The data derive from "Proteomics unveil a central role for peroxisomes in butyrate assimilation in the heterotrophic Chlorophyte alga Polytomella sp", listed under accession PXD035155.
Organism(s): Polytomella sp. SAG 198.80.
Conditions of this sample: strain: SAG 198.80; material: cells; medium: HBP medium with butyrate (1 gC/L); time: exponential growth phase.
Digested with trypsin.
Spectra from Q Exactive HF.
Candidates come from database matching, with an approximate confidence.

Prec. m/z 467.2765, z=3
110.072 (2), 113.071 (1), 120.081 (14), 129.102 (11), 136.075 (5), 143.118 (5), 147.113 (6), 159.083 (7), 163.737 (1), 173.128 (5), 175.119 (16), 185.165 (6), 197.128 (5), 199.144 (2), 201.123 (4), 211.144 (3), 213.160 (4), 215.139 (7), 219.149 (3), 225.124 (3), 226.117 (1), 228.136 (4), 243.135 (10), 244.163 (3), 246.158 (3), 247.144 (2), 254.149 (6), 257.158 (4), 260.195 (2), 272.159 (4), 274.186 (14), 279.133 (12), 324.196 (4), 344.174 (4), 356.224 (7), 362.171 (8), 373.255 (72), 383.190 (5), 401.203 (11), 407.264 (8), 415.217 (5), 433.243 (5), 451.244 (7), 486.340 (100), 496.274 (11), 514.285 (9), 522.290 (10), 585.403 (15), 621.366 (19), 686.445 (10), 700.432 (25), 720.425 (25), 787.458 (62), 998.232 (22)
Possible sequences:
1. GTIEIVSDVIVVR (prob. 99%)
Modified residues: none
Molecular formula: C62H110N16O20
Calculated mass: 1398.8082 Da
Intensity explained: 69%
Bonds covered: 11 of 12
Source protein: 60S acidic ribosomal protein P0 (PPAR00522_LOCUS22097, A0A7S0YXH1)
Measured neutral mass: 1398.808 Da
Ions assigned: 175.119 is y1; 185.165 is internal IV-CO; 197.128 is internal TI-H2O; 199.144 is internal VV; 213.160 is internal IV; 215.139 is internal TI; 225.124 is internal IE-H2O; 243.135 is internal IE; 244.163 is a3; 254.149 is b3-H2O; 257.158 is y2-NH3; 272.159 is b3; 274.186 is y2; 356.224 is y3-NH3; 373.255 is y3; 383.190 is b4-H2O; 401.203 is b4; 415.217 is internal IVSD; 486.340 is y4; 496.274 is b5-H2O; 514.285 is b5; 585.403 is y5; 621.366 is y11²⁺; 700.432 is y6; 787.458 is y7